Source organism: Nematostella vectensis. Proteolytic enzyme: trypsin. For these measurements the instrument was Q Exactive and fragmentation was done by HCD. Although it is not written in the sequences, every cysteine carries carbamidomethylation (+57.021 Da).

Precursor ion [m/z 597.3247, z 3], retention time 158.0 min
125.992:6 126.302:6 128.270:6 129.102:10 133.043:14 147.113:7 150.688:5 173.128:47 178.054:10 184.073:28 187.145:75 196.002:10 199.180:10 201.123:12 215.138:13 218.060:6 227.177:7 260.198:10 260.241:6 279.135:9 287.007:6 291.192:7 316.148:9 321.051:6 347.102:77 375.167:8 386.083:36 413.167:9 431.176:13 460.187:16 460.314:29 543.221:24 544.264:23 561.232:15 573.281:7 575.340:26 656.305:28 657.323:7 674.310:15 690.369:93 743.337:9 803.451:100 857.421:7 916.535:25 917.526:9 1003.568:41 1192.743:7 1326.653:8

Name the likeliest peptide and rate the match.
- TICGEILSLLDDSLIK 99%

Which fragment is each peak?
* 147.113 = y1
* 260.198 = y2
* 187.145 = y3^2
* 460.314 = y4
* 575.340 = y5
* 690.369 = y6
* 803.451 = y7
* 916.535 = y8
* 1003.568 = y9
* 215.138 = b2
* 375.167 = b3
* 561.232 = b5
* 674.310 = b6
* 129.102 = y1-18
* 543.221 = b5-18
* 656.305 = b6-18
* 173.128 = internal LS-28
* 199.180 = internal IL-28
* 201.123 = internal LS
* 218.060 = internal CG
* 227.177 = internal IL
* 316.148 = internal DSL
* 347.102 = internal CGE
* 431.176 = internal LDDS
* 460.187 = internal ICGE
* 133.043 = imm. C(cam)

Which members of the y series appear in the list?
y1, y2, y3, y4, y5, y6, y7, y8 and y9.

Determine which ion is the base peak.
Ion: y7. m/z: 803.451. Corresponds to the last 7 residues (LDDSLIK), charge 1+.

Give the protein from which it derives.
14-3-3 domain-containing protein (NEMVEDRAFT_v1g104509, A7S4S2), residues 96 to 111.